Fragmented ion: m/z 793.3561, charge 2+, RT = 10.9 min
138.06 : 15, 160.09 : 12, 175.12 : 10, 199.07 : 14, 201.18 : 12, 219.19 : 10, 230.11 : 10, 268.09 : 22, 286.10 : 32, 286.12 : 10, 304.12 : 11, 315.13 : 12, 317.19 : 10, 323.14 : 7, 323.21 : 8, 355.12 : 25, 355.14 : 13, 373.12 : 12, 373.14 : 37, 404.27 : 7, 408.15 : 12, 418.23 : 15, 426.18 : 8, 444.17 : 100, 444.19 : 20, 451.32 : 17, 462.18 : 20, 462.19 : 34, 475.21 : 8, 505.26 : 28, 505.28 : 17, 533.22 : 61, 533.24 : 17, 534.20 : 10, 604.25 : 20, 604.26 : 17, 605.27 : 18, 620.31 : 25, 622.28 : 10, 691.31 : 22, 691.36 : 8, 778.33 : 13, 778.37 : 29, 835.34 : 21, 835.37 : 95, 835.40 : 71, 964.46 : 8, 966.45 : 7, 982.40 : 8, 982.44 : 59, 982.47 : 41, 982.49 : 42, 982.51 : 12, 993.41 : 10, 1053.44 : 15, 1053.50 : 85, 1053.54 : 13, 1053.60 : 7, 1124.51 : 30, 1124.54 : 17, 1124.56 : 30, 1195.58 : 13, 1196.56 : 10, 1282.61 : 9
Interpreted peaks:
y1 175.12
y3 317.19
y5 505.28
y6 620.31
y8 778.37
y9 835.40
y10 982.47
y11 1053.50
y12 1124.54
y13 1195.58
y14 1282.61
b3 304.12
b5 462.18
b6 533.22
b7 604.26
y10-H2O 964.46
b2-H2O 199.07
b3-H2O 286.10
b4-H2O 373.14
b5-H2O 444.17
Potential peptides: {"(+42.01)-SSSSAAAFGSADSTAAR": "confident"}
Modified residues: acetylation on the N-terminus; Chemical formula: C63H100N20O28; Monoisotopic mass: 1584.7016 Da; Backbone bonds with an ion: 11 of 16; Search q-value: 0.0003; Precursor neutral mass: 1584.698 Da

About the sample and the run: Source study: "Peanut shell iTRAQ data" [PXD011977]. The sample was sourced from Arachis hypogaea. The sample: run type: fraction series; material: shell; extract: high-pH reversed-phase peptide fraction; itraq channels: mixed treatment conditions. Protease used: trypsin. Data acquired on TripleTOF 5600.